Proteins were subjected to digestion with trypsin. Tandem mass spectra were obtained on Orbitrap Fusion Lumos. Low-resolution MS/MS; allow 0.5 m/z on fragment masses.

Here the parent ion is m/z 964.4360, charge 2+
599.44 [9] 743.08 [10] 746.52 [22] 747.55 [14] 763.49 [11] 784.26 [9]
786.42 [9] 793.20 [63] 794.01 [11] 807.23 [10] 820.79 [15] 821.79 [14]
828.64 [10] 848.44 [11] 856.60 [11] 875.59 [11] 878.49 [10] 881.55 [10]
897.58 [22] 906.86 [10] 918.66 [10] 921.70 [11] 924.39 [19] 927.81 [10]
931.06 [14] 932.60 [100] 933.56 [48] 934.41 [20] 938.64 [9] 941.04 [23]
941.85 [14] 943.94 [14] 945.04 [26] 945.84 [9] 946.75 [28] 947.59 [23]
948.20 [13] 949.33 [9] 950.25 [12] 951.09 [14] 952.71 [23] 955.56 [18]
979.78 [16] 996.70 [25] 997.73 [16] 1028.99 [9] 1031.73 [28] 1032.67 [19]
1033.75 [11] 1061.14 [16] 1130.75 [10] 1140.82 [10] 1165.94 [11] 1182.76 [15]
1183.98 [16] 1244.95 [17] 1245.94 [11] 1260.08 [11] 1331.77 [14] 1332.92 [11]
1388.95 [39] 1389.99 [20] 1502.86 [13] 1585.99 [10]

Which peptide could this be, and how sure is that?
DGGNPVGSNVVGEFM[+15.9949]YGGR
Estimated confidence: firm, 99%

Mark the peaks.
599.44 = y5, 746.52 = y6, 793.20 = y15^2, 875.59 = y7, 897.58 = b10, 932.60 = y8, 933.56 = y8 iso1, 955.56 = prec-H2O^2, 996.70 = b11, 997.73 = b11 iso1, 1031.73 = y9, 1032.67 = y9 iso1, 1130.75 = y10, 1182.76 = b13, 1331.77 = y12, 1332.92 = y12 iso1, 1388.95 = y13, 1389.99 = y13 iso1